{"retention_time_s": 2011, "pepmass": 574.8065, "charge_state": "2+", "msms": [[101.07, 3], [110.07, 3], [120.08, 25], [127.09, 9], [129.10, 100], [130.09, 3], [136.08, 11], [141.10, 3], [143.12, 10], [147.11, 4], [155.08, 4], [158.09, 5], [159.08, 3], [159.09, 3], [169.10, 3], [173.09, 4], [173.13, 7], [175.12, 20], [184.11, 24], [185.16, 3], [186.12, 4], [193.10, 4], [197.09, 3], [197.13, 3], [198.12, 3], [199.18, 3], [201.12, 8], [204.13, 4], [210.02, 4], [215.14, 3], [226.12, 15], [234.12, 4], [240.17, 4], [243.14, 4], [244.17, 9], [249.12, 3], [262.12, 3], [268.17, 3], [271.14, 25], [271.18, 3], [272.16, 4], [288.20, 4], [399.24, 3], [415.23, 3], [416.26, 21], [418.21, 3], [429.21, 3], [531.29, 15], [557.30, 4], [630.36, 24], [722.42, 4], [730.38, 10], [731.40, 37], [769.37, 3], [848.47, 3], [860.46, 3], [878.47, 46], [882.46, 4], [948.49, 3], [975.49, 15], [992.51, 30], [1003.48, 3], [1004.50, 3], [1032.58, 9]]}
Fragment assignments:
y1 +R 175.12
y2 +I 288.20
y3 +Q 416.26
y4 +D 531.29
y5 +V 630.36
y6 +T 731.40
y7 +F 878.47
y8 +N 992.51
b2 +(cam)-VN 271.14
b3 +F 418.21
y1-17 158.09
y2-17 271.18
y3-17 399.24
y7-18 860.46
y8-17 975.49
a1 129.10
a2 243.14
internal TV-28 173.13
internal TV 201.12
internal NF-28 234.12
internal FT 249.12
internal NF 262.12
imm. Q 101.07
imm. F 120.08
Proposed sequence: (cam)-VNFTVDQIR
Assignment confidence: fairly high, 85%
Formula: C50H81N15O16
Mass error: -0.1 ppm
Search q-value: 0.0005
From protein: Elongation factor 2 (EEF2, A0A3Q2IB08)
Organism: Equus caballus
Precursor neutral mass: 1147.598 Da

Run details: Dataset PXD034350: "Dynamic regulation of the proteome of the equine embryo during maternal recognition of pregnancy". Organism of origin: Equus caballus. Embryo samples concentrated on 10K Amicon filters, short SDS-PAGE, in-gel reduction, alkylation, LysC and trypsin digestion; nano-LC on a 50 cm C18 EasySpray column coupled to a Q Exactive HF-X, data-dependent acquisition, MaxQuant analysis. Sample details: material: embryo (conceptus). Enzyme used for proteolysis: trypsin. Dissociation method: HCD.